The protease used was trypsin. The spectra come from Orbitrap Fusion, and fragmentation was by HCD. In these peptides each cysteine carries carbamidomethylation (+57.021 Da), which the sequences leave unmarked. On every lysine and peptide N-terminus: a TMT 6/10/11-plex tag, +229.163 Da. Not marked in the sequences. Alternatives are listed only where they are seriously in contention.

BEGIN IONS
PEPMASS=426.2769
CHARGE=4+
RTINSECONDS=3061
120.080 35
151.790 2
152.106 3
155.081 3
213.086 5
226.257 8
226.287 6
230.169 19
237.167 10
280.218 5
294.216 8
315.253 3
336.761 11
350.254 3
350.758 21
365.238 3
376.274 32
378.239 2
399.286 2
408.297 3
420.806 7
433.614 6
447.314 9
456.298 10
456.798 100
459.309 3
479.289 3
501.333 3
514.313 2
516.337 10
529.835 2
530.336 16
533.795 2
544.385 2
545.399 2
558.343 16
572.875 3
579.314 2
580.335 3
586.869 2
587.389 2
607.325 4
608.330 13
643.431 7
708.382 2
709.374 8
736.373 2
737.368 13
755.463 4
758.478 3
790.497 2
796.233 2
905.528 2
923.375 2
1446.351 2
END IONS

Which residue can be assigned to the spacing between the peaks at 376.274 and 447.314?
gap=71.040; residue=alanine (A); residue mass=71.037

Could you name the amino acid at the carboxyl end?
That is lysine (K).

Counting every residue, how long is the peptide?
9 amino acid residues.

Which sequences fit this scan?
KLPDFLT[Dehydrated]AK [fairly confident, 90%]

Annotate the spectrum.
120.080	imm(F)
155.081	int T[Dehydrated]A
213.086	int PD
230.169	tag ion
294.216	b1++
350.758	b2++
376.274	y1
399.286	b3++
447.314	y2
456.798	b4++
530.336	b5++
558.343	y8++
586.869	b6++
643.431	y4
790.497	y5
905.528	y6

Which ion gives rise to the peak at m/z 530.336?
The annotation at m/z 530.336 is b5++, which stands for the first 5 residues (KLPDF), charge 2+.